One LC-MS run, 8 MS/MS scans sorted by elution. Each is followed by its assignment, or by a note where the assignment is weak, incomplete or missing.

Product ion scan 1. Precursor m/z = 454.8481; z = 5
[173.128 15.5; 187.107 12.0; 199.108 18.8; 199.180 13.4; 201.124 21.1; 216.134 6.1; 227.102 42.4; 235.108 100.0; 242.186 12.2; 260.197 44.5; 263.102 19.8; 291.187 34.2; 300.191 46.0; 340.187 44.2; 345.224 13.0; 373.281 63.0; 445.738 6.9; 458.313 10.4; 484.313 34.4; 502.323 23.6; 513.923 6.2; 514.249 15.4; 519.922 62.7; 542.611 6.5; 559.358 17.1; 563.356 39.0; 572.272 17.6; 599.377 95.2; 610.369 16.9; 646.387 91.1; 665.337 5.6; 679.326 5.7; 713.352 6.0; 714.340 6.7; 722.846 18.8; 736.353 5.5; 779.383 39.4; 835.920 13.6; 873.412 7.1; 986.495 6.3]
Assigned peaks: 260.197 is y2, 373.281 is y3, 502.323 is y4, 599.377 is y5, 300.191 is y5 2+, 201.124 is b2, 736.353 is b6, 873.412 is b7, 986.495 is b8, 779.383 is b13 2+, 519.922 is b13 3+, 835.920 is b14 2+, 242.186 is y2-H2O, 484.313 is y4-H2O, 291.187 is y5-H2O 2+, 713.352 is b12-NH3 2+, 173.128 is a2, 199.108 is int. PE-CO, 216.134 is int. SK, 227.102 is int. PE, 340.187 is int. LPE
Assignment: LSKEYDHIKDVNDLPELLK as its M+1 isotope (near certain, 99%)

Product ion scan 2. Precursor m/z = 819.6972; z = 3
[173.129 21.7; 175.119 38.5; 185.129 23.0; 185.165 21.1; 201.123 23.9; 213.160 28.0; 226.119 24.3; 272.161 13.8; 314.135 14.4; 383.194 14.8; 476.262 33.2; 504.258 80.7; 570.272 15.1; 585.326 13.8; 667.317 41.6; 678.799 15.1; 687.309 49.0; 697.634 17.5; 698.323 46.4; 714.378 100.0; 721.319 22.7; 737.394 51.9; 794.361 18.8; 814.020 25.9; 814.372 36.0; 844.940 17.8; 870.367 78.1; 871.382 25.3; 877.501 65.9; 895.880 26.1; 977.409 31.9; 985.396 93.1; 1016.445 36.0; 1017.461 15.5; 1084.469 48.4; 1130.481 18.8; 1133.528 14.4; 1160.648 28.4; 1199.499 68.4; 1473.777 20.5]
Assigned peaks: 175.119 is y1, 570.272 is y4, 698.323 is y5, 870.367 is y7, 985.396 is y8, 1084.469 is y9, 1199.499 is y10, 721.319 is y12 2+, 895.880 is y15 2+, 977.409 is y16 2+, 504.258 is b5, 667.317 is b6, 814.372 is b7, 1016.445 is b9, 1130.481 is b10, 687.309 is b12 2+, 794.361 is b14 2+, 678.799 is b12-NH3 2+, 871.382 is b16-H2O 2+, 226.119 is a3, 476.262 is a5, 814.020 is precursor-NH3 3+
Assignment: VD(-h2o)GLHYFSDNKDVDGDQTYMR (very likely, 85%); something unlisted (long shot, 15%)

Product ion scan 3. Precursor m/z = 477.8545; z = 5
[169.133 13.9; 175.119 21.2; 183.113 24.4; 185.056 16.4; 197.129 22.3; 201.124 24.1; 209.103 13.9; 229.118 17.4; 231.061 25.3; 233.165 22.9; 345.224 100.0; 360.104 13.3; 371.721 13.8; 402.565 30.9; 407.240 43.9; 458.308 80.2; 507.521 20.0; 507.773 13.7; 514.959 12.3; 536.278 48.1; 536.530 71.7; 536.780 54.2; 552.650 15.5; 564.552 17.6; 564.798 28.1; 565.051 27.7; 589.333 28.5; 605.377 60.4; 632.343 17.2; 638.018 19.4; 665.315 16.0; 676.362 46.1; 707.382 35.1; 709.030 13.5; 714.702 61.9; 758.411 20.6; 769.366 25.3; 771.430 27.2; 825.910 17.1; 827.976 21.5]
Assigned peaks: 175.119 is y1, 345.224 is y3, 458.308 is y4, 605.377 is y5, 371.721 is y6 2+, 407.240 is y7 2+, 707.382 is y12 2+, 771.430 is y13 2+, 827.976 is y14 2+, 638.018 is y16 3+, 676.362 is y17 3+, 714.702 is y18 3+, 183.113 is int. SI-H2O, 201.124 is int. SI, 209.103 is int. AH, 229.118 is int. LD, 231.061 is int. DD, 360.104 is int. DDE
Assignment: GALDDEQLKESIRDAHFIGLR as its M+2 isotope (near certain, 99%)

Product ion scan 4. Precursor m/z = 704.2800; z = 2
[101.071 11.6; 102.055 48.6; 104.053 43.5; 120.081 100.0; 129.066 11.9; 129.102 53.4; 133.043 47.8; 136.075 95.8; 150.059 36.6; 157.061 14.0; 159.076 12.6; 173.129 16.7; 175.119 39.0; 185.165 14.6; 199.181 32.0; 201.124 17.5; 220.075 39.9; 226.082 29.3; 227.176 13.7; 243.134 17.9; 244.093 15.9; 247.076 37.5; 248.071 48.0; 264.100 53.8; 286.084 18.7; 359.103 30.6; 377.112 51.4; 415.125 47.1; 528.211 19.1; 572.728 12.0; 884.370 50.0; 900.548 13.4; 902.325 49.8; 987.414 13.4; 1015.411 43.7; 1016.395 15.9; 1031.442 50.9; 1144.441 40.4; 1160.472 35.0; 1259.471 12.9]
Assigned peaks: 150.059 is y1, 264.100 is y2, 415.125 is y3, 528.211 is y4, 884.370 is y8, 1031.442 is y9, 1160.472 is y10, 248.071 is b2, 377.112 is b3, 1144.441 is b10, 247.076 is y2-NH3, 359.103 is b3-H2O, 133.043 is a1, 220.075 is a2, 199.181 is int. II-CO, 227.176 is int. II, 244.093 is int. GDA, 102.055 is imm E, 104.053 is imm M, 120.081 is imm F
Assignment: C(cam)SEFGDAIIENM plus a sodium ion in place of a proton (+21.982 Da), site not determined (very likely, 90%)

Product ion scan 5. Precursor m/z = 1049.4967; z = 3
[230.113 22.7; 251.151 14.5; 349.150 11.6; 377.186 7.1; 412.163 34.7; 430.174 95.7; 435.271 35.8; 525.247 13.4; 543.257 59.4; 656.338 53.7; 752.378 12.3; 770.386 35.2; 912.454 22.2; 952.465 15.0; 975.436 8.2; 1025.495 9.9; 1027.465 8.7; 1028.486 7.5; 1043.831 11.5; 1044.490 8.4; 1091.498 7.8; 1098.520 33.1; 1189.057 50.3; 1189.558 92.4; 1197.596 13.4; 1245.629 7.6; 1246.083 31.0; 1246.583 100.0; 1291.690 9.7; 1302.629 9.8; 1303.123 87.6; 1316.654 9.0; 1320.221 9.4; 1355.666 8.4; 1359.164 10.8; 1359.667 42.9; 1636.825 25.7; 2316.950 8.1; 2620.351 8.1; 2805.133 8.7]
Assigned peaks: 435.271 is y3, 912.454 is y7, 1098.520 is y9, 1197.596 is y10, 1189.057 is y21 2+, 1246.083 is y22 2+, 1302.629 is y23 2+, 1359.164 is y24 2+, 430.174 is b3, 543.257 is b4, 656.338 is b5, 770.386 is b6, 412.163 is b3-H2O, 525.247 is b4-H2O, 752.378 is b6-H2O, 377.186 is b6-NH3 2+, 1043.831 is precursor-NH3 3+, 251.151 is int. HL, 1189.558 is y21 2+ M+1
Assignment: EYHLLNPVIVDC(cam)TSSQAVADQYADFLR, carrying a sodium ion in place of a proton (+21.982 Da) at an undetermined site (toss-up, 40%); something unlisted (toss-up, 60%)

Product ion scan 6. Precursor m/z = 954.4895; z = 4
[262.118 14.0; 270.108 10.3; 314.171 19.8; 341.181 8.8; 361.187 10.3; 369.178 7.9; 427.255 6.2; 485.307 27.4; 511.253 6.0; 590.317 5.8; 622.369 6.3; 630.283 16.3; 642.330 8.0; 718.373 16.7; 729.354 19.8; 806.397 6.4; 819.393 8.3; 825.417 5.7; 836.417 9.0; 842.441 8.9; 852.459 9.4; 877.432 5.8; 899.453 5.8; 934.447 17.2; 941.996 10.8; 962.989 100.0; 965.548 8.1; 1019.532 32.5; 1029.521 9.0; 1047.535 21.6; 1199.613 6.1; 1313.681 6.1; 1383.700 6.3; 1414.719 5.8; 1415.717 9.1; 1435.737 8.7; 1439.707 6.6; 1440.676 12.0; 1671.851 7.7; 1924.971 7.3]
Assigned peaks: 485.307 is y5, 622.369 is y6, 852.459 is y8, 965.548 is y9, 1313.681 is y12, 1414.719 is y13, 1671.851 is y16, 836.417 is y16 2+, 1924.971 is y19, 962.989 is y19 2+, 642.330 is y19 3+, 1019.532 is y20 2+, 1199.613 is y23 2+, 1383.700 is y27 2+, 314.171 is b3, 427.255 is b4, 590.317 is b5, 806.397 is b7, 877.432 is b8, 934.447 is b9, 1047.535 is b10, 1415.717 is b14, 1029.521 is b10-H2O, 262.118 is int. FN, 270.108 is int. PDG, 361.187 is int. VFN, 369.178 is int. PDGV, 511.253 is int. PGVGAE, 630.283 is int. PDGVFN
Assignment: LAEIYSEAGLPDGVFNVLPGVGAETGQYLTEHPGIAK as its M+2 isotope (very likely, 90%)

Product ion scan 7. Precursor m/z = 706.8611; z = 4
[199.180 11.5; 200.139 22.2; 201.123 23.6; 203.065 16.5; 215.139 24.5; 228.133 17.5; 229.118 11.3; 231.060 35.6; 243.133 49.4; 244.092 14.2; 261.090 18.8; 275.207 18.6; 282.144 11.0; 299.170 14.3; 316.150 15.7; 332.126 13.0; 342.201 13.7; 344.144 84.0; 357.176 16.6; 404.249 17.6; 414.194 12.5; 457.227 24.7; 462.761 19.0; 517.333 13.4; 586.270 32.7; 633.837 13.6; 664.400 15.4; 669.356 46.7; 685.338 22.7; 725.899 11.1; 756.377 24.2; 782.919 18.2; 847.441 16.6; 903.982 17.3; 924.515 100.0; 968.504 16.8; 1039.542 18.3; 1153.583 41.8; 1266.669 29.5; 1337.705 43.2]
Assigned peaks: 275.207 is y2, 404.249 is y3, 517.333 is y4, 664.400 is y5, 924.515 is y7, 462.761 is y7 2+, 1039.542 is y8, 1153.583 is y9, 1266.669 is y10, 633.837 is y10 2+, 1337.705 is y11, 669.356 is y11 2+, 725.899 is y12 2+, 782.919 is y13 2+, 847.441 is y14 2+, 903.982 is y15 2+, 968.504 is y16 2+, 231.060 is b2, 344.144 is b3, 457.227 is b4, 586.270 is b5, 685.338 is b6, 756.377 is b7, 203.065 is a2, 316.150 is a3, 200.139 is int. NI-CO, 201.123 is int. DL-CO, 215.139 is int. LE-CO, 228.133 is int. NI, 229.118 is int. DL, 243.133 is int. LE, 244.092 is int. EN, 261.090 is int. ME, 299.170 is int. NIA, 332.126 is int. AME, 342.201 is int. DLL, 357.176 is int. LEN, 414.194 is int. ALND
Assignment: DDLLEVAMELENIALNDPYFIEKK as its M+2 isotope (near certain, 99%)

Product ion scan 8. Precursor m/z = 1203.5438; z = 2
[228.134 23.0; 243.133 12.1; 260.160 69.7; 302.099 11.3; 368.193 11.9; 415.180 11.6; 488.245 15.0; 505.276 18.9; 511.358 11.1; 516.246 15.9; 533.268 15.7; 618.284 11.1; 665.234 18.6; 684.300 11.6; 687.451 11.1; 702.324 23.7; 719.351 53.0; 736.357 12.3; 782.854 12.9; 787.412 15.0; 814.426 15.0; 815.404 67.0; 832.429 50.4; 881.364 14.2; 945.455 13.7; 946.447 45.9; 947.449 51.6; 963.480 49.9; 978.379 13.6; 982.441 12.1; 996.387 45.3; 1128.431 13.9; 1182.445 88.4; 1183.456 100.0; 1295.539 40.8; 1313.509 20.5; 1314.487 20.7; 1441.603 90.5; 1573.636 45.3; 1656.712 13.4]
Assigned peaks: 260.160 is y2, 1441.603 is y13, 228.134 is b2, 533.268 is b5, 719.351 is b6, 832.429 is b7, 963.480 is b8, 243.133 is y2-NH3, 368.193 is b4-H2O, 516.246 is b5-NH3, 702.324 is b6-NH3, 814.426 is b7-H2O, 815.404 is b7-NH3, 945.455 is b8-H2O, 946.447 is b8-NH3, 505.276 is a5, 302.099 is int. DAD, 415.180 is int. DADL, 947.449 is b8-NH3 M+1
Assignment: NLTGFWIMPDTGFSFEDADLQ as its M+2 isotope (very likely, 90%)

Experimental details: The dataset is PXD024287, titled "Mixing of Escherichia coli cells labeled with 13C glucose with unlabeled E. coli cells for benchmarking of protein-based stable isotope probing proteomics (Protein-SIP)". The sample material stems from Escherichia coli. The proteins were cleaved with trypsin. Which instrument and fragmentation? Q Exactive Plus and HCD.